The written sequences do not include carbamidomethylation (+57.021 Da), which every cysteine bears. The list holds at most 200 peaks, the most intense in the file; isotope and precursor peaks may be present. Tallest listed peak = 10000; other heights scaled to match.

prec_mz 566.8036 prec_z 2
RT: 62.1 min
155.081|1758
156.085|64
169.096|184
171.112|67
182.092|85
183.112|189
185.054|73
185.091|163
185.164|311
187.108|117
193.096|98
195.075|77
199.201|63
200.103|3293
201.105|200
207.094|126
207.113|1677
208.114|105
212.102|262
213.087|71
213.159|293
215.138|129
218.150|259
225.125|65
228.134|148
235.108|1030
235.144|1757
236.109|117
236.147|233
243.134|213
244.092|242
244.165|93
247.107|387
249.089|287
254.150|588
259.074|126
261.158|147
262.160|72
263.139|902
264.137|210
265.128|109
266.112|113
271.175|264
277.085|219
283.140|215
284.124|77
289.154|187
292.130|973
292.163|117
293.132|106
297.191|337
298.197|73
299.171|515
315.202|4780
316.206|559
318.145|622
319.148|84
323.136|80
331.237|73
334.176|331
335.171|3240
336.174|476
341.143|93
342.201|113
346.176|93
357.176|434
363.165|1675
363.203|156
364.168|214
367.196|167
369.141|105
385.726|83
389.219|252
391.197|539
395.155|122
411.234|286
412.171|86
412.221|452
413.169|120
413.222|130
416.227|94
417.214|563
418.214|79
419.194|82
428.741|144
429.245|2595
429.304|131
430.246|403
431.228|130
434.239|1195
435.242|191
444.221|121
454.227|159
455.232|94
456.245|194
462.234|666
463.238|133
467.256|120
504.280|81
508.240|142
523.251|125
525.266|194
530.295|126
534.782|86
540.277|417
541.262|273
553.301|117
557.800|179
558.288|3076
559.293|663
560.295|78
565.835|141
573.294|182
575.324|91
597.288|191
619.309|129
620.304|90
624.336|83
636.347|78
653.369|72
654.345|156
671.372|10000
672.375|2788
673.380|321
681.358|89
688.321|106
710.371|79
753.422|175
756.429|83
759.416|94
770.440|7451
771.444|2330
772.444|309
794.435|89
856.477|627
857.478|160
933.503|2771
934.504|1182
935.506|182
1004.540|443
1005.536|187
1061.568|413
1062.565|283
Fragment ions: 218.15 y(2), 315.20 y(3), 429.25 y(4), 558.29 y(5), 671.37 y(6), 770.44 y(7), 385.73 y(7)^2+, 933.50 y(8), 467.26 y(8)^2+, 1004.54 y(9), 1061.57 y(10), 200.10 b(3), 363.17 b(4), 462.23 b(5), 575.32 b(6), 297.19 y(3)-H2O, 411.23 y(4)-H2O, 412.22 y(4)-NH3, 540.28 y(5)-H2O, 541.26 y(5)-NH3, 654.35 y(6)-NH3, 182.09 b(3)-H2O, 444.22 b(5)-H2O, 335.17 a(4), 434.24 a(5), 557.80 parent-H2O^2+, 169.10 PA internal, 185.16 VI-CO internal, 207.11 AY-CO internal, 212.10 NP internal, 213.16 VI internal, 215.14 IE-CO internal, 225.13 IE-H2O internal, 235.11 AY internal, 235.14 YV-CO internal, 243.13 IE internal, 244.09 EN internal, 263.14 YV internal, 283.14 NPA internal, 292.13 GAY internal, 323.14 ENP-H2O internal, 334.18 AYV internal, 341.14 ENP internal, 342.20 VIE internal, 357.18 IEN internal, 391.20 GAYV internal, 454.23 IENP internal, 456.25 VIEN internal, 201.11 b(3) 13C, 208.11 AY-CO internal 13C, 236.11 AY internal 13C, 236.15 YV-CO internal 13C, 293.13 GAY internal 13C, 298.20 y(3)-H2O 13C, 316.21 y(3) 13C, 336.17 a(4) 13C, 364.17 b(4) 13C, 413.22 y(4)-NH3 13C, 430.25 y(4) 13C, 435.24 a(5) 13C, 455.23 IENP internal 13C, 463.24 b(5) 13C, 559.29 y(5) 13C, 560.30 y(5) 13C2, 672.38 y(6) 13C, 673.38 y(6) 13C2, 771.44 y(7) 13C, 772.44 y(7) 13C2, 934.50 y(8) 13C, 935.51 y(8) 13C2, 1005.54 y(9) 13C, 1062.57 y(10) 13C
Putative peptide: AGAYVIENPAK
Est. probability: 99%
Modifications: none
Theoretical neutral mass: 1131.5924 Da
Precursor error: +0.2 ppm
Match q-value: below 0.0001
Protein: Succinate--CoA ligase [ADP-forming] subunit alpha (sucD, O67547)
Residues: 271-281
Species: Aquifex aeolicus

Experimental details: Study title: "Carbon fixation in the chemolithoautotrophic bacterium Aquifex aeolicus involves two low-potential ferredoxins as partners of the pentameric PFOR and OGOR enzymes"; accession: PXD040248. The sample originates from Aquifex aeolicus. Experimental condition: strain: VF5; material: cells; medium: SME mineral medium with thiosulfate under H2/CO2; time: late exponential phase; extract: total protein extract (5% SDS), S-Trap digestion. Enzyme: trypsin. Instrument and fragmentation method: Q Exactive, HCD.